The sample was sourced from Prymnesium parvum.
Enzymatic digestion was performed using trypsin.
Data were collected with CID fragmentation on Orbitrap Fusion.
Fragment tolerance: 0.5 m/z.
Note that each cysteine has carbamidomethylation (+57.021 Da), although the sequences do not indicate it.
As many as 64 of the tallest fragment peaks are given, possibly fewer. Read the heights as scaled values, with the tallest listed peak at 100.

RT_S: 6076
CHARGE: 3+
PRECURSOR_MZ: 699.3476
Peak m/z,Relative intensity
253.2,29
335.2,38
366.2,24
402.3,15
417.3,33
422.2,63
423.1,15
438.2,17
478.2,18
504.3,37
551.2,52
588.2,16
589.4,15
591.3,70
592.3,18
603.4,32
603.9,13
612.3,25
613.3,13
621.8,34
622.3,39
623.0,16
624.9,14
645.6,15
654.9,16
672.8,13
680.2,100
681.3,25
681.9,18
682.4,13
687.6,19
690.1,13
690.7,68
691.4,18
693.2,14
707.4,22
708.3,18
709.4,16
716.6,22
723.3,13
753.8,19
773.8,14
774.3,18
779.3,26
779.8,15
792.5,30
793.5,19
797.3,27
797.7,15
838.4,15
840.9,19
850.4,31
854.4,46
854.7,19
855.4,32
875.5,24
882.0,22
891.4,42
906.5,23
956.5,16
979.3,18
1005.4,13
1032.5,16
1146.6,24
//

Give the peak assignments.
y3 +ELR	417.3
y4 +S	504.3
y5 +V	603.4
y6 +L	716.6
y12++	622.3
b6	707.4
b7 +F	854.4
b11++	591.3
b13++ +AE	690.7
b13-H2O++	681.9

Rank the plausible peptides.
DHQVNIFPGGDAELVSELR
Conf.: almost certain, 99%

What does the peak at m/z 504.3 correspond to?
At m/z 504.3 the ion is y4, which denotes the last 4 residues (SELR), charge 1+.

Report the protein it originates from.
AAA+ ATPase domain-containing protein (AB1Y20_018915, A0AB34JR43), residues 101 to 119.

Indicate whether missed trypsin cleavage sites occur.
None were missed.

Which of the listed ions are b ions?
b6, b7, b11 and b13.